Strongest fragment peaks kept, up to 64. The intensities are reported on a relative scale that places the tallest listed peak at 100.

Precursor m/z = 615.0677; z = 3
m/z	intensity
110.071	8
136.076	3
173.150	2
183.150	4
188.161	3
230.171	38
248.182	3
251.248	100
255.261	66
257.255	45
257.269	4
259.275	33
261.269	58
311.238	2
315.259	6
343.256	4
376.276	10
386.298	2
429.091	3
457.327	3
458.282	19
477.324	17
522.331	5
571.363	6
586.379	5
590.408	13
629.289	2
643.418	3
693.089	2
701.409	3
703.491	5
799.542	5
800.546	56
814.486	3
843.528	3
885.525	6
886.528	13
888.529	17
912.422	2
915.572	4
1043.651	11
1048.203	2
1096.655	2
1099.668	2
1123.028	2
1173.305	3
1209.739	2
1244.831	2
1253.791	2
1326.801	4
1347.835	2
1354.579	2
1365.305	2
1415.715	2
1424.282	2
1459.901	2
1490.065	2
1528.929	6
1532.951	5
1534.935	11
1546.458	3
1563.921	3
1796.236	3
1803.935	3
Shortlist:
* [TMT6plex]-LDIK[TMT6plex]DPLITK[TMT6plex] [99%]
Molecular formula: C77[13C]12H154N15[15N]3O22 | Monoisotopic mass: 1842.1799 Da | Intensity explained: 30% | Backbone bonds with an ion: 9 of 9 | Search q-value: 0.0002 | Protein's organism: Mytilus galloprovincialis | Observed mass: 1842.181 Da | Stretches of unproven order: none
Fragment matches: y1+ +K[TMT6plex] (376.276), y2+ +T (477.324), y3+ +I (590.408), y4+ +L (703.491), y5+ +P (800.546), y6+ +D (915.572), b1+ +[TMT6plex]-L (343.256), b2+ +D (458.282), b3+ +I (571.363), b5+ +K[TMT6plex]D (1043.651), b5++ (522.331), b7+ +PL (1253.791), a1+ (315.259), internal DIK[TMT6plex] (586.379), internal DIK[TMT6plex]D (701.409), tag ion (230.171)

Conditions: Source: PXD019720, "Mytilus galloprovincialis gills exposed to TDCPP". This one is from Mytilus galloprovincialis. Recorded for this sample: run type: fraction series; material: gills; mixed conditions: control, solvent control (acetone) and TDCPP 10 µg/L at 7 and 28 days; extract: high pH reversed-phase peptide fraction; fraction: fraction 6. Enzymatic digestion was performed using trypsin. Measurements were performed with LTQ Orbitrap Elite as the instrument.